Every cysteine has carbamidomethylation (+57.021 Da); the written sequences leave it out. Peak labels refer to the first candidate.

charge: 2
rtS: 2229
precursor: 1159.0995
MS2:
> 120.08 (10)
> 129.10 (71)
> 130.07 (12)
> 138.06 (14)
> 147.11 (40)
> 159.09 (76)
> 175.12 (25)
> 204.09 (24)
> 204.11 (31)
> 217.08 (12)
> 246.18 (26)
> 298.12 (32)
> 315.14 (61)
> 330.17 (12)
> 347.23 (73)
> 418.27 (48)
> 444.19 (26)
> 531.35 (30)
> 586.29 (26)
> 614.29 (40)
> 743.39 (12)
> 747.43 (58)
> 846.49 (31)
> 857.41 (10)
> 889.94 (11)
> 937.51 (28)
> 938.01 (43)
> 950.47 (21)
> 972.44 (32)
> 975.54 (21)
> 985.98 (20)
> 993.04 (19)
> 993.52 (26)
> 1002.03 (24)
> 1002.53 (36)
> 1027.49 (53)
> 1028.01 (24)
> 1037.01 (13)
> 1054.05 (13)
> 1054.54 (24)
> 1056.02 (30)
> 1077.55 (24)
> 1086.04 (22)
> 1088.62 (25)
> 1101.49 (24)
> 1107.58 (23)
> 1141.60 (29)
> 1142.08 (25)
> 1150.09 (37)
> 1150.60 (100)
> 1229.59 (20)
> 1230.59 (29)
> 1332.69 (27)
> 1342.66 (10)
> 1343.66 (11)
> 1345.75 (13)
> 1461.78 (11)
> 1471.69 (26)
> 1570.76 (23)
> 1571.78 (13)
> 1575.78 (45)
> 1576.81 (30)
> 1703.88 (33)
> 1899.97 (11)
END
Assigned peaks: {"y1": 147.11, "y2": 246.18, "y3": 347.23, "y4": 418.27, "y5": 531.35, "y7": 747.43, "y8": 846.49, "y9": 975.54, "y10": 1088.62, "y12": 1345.75, "y15": 1703.88, "y17^2+": 937.51, "y18^2+": 1002.03, "b2": 315.14, "b3": 444.19, "b5": 614.29, "b7": 857.41, "b8": 972.44, "b9": 1101.49, "b10": 1229.59, "b11": 1342.66, "b12": 1471.69, "b13": 1570.76, "b16^2+": 950.47, "b17^2+": 985.98, "b19^2+": 1086.04, "y1-18": 129.10, "y18-18^2+": 993.04, "y18-17^2+": 993.52, "b2-17": 298.12, "b18-18^2+": 1027.49, "b18-17^2+": 1028.01, "b19-17^2+": 1077.55, "a5": 586.29, "precursor-18^2+": 1150.09, "precursor-17^2+": 1150.60, "int SE": 217.08, "int SEL": 330.17, "immonium W": 159.09, "y17^2+ M+1": 938.01, "y18^2+ M+1": 1002.53, "b10 M+1": 1230.59, "b11 M+1": 1343.66}
Candidate peptides:
  WQEGLKDDEKLEVSELATVK (99%)
Mods: none; Elemental formula: C102H165N25O36; Bond coverage: 15 of 19; Source protein: Transcriptional regulator ATRX (ATRX, P46100); Neutral mass: 2316.184 Da; Residues the ladder does not order: W1-Q2, G4-L5, K6-D7, S14-E15

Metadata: Species of origin: Homo sapiens. The fragments were produced by HCD.